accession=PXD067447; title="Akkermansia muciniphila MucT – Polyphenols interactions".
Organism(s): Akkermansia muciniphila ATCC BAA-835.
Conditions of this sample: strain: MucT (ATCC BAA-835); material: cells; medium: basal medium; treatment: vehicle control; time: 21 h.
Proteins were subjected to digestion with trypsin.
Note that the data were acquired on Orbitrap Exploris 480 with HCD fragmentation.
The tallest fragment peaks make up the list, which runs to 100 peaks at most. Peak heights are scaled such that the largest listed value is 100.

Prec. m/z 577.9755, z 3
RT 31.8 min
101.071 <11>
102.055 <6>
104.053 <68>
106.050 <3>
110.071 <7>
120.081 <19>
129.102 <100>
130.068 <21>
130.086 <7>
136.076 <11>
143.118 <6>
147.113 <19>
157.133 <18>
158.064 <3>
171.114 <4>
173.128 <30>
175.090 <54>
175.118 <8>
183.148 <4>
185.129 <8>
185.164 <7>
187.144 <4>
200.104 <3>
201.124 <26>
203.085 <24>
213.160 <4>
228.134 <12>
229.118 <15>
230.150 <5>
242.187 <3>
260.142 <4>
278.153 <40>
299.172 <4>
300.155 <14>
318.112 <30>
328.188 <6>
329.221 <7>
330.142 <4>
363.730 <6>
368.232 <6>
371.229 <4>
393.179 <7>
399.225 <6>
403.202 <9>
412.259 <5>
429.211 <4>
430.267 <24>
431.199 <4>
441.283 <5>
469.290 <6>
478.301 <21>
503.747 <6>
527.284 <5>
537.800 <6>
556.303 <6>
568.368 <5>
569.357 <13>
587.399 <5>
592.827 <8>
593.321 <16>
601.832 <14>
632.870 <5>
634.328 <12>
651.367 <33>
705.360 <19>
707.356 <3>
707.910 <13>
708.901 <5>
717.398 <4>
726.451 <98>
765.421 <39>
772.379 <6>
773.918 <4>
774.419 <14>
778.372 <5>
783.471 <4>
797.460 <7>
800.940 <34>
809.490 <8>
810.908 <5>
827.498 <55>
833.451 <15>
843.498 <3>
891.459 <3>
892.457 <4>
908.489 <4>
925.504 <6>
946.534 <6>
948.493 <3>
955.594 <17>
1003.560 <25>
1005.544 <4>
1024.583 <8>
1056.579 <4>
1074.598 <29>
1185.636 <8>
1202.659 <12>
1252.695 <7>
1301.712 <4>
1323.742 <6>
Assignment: MADIVQAGLKAGALDMK (0.99)
Bond coverage: 14 of 16
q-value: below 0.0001
Protein match: Uncharacterized protein (Amuc_1411, B2UKW1)
Observed mass: 1730.905 Da
Order taken from the database: G12-L14
Labelled peaks: 101.07 -> immonium Q, 104.05 -> immonium M, 129.10 -> y_1-H2O, 130.09 -> y_1-NH3, 143.12 -> int GL-CO, 147.11 -> y_1, 157.13 -> int AL-CO, 171.11 -> int GL, 175.09 -> a_2, 185.13 -> int AL, 185.16 -> int IV-CO, 200.10 -> int QA, 201.12 -> int DI-CO, 203.09 -> b_2, 213.16 -> int IV, 228.13 -> int VQ, 229.12 -> int DI, 242.19 -> int LK, 260.14 -> y_2-H2O, 278.15 -> y_2, 299.17 -> int VQA, 300.16 -> int ADI, 318.11 -> b_3, 328.19 -> int DIV, 393.18 -> y_3, 399.23 -> int ADIV, 403.20 -> a_4, 431.20 -> b_4, 537.80 -> y_11++, 592.83 -> y_12-H2O++, 593.32 -> y_12-NH3++, 601.83 -> y_12++, 634.33 -> y_6, 651.37 -> y_13++, 705.36 -> y_7, 707.91 -> y_14++, 765.42 -> y_15++, 800.94 -> y_16++, 833.45 -> y_8, 946.53 -> y_9, 1003.56 -> y_10, 1056.58 -> y_11-H2O, 1074.60 -> y_11, 1185.64 -> y_12-NH3, 1202.66 -> y_12